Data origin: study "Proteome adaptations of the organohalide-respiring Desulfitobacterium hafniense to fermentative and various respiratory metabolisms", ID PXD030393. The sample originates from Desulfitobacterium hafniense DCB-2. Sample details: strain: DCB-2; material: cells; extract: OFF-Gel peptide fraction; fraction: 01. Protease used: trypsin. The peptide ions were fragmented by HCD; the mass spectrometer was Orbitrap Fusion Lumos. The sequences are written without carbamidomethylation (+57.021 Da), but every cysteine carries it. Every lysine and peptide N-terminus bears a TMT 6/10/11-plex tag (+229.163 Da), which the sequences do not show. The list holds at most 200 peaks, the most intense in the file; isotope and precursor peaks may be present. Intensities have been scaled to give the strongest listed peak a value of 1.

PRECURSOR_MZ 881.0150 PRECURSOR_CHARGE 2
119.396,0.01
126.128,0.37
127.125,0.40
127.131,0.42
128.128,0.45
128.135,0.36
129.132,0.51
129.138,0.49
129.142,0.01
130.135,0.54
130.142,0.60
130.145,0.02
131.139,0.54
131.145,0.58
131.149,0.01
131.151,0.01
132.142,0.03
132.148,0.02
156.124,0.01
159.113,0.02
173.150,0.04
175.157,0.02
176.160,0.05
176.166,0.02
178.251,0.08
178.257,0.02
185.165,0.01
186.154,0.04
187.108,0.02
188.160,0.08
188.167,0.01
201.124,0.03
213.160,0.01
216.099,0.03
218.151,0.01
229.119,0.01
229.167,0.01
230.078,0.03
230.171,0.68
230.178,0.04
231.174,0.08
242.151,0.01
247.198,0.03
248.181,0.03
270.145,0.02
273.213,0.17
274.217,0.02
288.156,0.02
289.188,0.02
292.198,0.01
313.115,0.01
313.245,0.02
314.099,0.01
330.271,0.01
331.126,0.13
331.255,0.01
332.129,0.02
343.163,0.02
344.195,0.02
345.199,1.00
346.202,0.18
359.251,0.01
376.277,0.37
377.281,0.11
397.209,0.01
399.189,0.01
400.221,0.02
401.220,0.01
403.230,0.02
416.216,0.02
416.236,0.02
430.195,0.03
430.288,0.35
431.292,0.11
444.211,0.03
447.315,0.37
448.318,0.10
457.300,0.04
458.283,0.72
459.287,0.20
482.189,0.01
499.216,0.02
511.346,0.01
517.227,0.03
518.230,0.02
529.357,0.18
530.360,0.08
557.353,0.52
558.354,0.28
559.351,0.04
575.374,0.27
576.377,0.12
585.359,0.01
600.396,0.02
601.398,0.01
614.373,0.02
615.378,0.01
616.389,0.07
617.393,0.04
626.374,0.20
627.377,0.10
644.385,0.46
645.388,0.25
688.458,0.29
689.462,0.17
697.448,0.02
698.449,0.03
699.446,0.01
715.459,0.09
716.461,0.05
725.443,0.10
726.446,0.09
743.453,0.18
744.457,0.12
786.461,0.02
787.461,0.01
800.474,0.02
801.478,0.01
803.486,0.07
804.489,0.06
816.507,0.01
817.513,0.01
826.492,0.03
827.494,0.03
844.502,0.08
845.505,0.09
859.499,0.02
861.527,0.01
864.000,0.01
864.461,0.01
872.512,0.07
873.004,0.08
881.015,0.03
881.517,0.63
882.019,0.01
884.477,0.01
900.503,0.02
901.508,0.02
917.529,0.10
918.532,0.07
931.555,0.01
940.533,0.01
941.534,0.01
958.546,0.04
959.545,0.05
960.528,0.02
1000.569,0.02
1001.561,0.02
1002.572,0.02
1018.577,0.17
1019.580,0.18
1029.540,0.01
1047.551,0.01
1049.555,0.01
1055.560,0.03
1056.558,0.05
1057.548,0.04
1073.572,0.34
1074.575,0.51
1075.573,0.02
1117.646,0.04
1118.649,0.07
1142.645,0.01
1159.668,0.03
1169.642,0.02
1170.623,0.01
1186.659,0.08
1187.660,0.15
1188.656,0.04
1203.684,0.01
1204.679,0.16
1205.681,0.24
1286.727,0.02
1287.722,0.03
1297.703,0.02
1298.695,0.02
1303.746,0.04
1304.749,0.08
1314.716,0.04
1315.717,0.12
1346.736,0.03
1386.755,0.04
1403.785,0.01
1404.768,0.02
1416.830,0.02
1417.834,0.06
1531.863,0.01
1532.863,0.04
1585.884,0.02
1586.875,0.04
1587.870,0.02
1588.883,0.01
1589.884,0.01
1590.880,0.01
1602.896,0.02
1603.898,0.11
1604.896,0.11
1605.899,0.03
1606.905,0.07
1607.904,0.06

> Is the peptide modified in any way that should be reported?
No, nothing to report.

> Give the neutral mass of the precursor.
It is 1760.015 Da, since (m/z − 1.00728) × 2 gives that value.

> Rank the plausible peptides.
DLVSVTNDIQAK
P(correct): 99%

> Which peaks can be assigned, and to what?
b1 345.199
b2 458.283
intact tag 230.171
reporter ion 130.142
reporter ion 131.145
reporter ion 130.135
reporter ion 131.139
b3 557.353
reporter ion 129.132
reporter ion 129.138
b4 644.385
reporter ion 128.128
reporter ion 127.131
reporter ion 127.125
reporter ion 126.128
y2 447.315
y1 376.277
reporter ion 128.135
a2 430.288
b8 1073.572
y4 688.458
b3 13C 558.354
y3 575.374
b4 13C 645.388
b4-H2O 626.374
b2 13C 459.287
b5 743.453
b1 13C 346.202
y7 13C 1019.580
a3 529.357
y4 13C 689.462
y7 1018.577
y9 1204.679
y9-NH3 1187.660
internal TND 331.126
b5 13C 744.457
y3 13C 576.377
y1 13C 377.281
a2 13C 431.292
b4-H2O 13C 627.377
b5-H2O 725.443
y6 917.529
y2 13C 448.318
b5-H2O 13C 726.446
a5 715.459
b6 13C 845.505
b6 844.502
a3 13C 530.360
intact tag 13C 231.174
b9 1186.659
y5 803.486
y6 13C 918.532
a4 616.389
y5 13C 804.489
a5 13C 716.461
y8 1117.646
y10 1303.746
b10 1314.716
b7 958.546
y9-NH3 13C 1188.656
a4 13C 617.393
internal ND 230.078
y10-NH3 13C 1287.722
internal VT 201.124
precursor++ 881.015
b8-H2O 1055.560
b6-H2O 13C 827.494
b6-H2O 826.492
internal VTND 430.195
internal TNDI 444.211
internal TN 216.099
internal TND 13C 332.129
y10-NH3 1286.727
internal VS 187.108
y5-NH3 786.461
internal VS-CO 159.113
internal NDI 343.163
internal SVT 288.156
reporter ion 130.145
y6-NH3 900.503
internal SVT-H2O 270.145
y11 1416.830
y7-H2O 1000.569
b7-H2O 13C 941.534
internal DI 229.119
y1-NH3 359.251
internal LV 213.160
internal IQ 242.151
internal LV-CO 185.165
reporter ion 129.142
y5-NH3 13C 787.461
b7-H2O 940.533
a6 816.507
reporter ion 131.151
reporter ion 131.149
internal TND-H2O 313.115
a6 13C 817.513

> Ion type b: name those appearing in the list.
b1, b2, b3, b4, b5, b6, b7, b8, b9 and b10.